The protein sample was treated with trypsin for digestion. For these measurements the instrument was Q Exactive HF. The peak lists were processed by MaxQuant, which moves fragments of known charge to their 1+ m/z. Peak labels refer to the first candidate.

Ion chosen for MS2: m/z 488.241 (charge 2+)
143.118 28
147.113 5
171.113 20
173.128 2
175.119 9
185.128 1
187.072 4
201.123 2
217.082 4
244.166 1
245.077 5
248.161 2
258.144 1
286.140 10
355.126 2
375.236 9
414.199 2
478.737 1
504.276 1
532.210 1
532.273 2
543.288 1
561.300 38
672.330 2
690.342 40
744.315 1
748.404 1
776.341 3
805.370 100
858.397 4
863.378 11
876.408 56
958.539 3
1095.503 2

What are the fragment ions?
| m/z | ion |
|---|---|
| 143.118 | a2 |
| 171.113 | b2 |
| 173.128 | internal SL-CO |
| 175.119 | y1 |
| 187.072 | internal AD |
| 201.123 | internal SL |
| 217.082 | internal ES |
| 245.077 | internal DE |
| 258.144 | a3 |
| 286.140 | b3 |
| 375.236 | y3 |
| 504.276 | y4 |
| 543.288 | y5-H2O |
| 561.300 | y5 |
| 672.330 | y6-H2O |
| 690.342 | y6 |
| 805.370 | y7 |
| 858.397 | y8-H2O |
| 876.408 | y8 |

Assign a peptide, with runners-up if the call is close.
VADEGESLR (0.99)